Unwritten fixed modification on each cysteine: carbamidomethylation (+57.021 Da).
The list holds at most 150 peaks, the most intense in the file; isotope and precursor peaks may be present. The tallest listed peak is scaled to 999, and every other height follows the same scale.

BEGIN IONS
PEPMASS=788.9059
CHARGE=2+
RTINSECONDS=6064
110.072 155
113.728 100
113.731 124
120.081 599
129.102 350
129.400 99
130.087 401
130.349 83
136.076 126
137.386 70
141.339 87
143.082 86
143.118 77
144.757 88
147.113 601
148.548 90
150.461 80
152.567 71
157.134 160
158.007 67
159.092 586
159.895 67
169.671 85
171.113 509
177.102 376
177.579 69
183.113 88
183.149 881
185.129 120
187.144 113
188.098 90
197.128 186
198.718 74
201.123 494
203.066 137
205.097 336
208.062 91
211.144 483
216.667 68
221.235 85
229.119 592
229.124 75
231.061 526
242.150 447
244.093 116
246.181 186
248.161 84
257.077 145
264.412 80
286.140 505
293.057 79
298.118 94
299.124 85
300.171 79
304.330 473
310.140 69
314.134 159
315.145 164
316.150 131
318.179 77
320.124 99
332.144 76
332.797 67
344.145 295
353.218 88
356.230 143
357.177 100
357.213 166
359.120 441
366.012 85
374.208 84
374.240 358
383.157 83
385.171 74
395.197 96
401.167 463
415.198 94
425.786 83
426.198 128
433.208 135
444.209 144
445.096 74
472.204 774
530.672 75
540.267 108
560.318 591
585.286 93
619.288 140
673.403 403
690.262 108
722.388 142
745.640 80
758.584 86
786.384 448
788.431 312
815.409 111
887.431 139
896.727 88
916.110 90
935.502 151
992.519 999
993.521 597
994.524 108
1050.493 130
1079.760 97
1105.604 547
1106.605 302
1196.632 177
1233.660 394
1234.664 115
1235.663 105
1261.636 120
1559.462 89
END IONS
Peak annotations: 147.113 y1; 246.181 y2; 374.240 y3; 560.318 y4; 673.403 y5; 935.502 y7; 992.519 y8; 1105.604 y9; 1233.660 y11; 231.061 b2; 344.145 b3; 401.167 b4; 472.204 b5; 585.286 b6; 129.102 y1-H2O; 130.087 y1-NH3; 356.230 y3-H2O; 357.213 y3-NH3; 722.388 y13-H2O^2; 383.157 b4-H2O; 203.066 a2; 444.209 a5; 242.150 int. IGA; 286.140 int. DIG; 318.179 int. LGF; 320.124 int. GFD; 357.177 int. DIGA; 415.198 int. DLW; 433.208 int. LGFD; 120.081 immonium F; 159.092 immonium W; 993.521 y8 M+1; 994.524 y8 M+2; 1106.605 y9 M+1; 1234.664 y11 M+1; 1235.663 y11 M+2
Match: DDIGALGFDLWQVK
Estimated confidence: very high
Intensity explained: 50%
Cleavages seen: 11 of 13
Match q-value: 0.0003
Observed mass: 1575.797 Da

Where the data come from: The digesting enzyme was trypsin. Spectra from Q Exactive.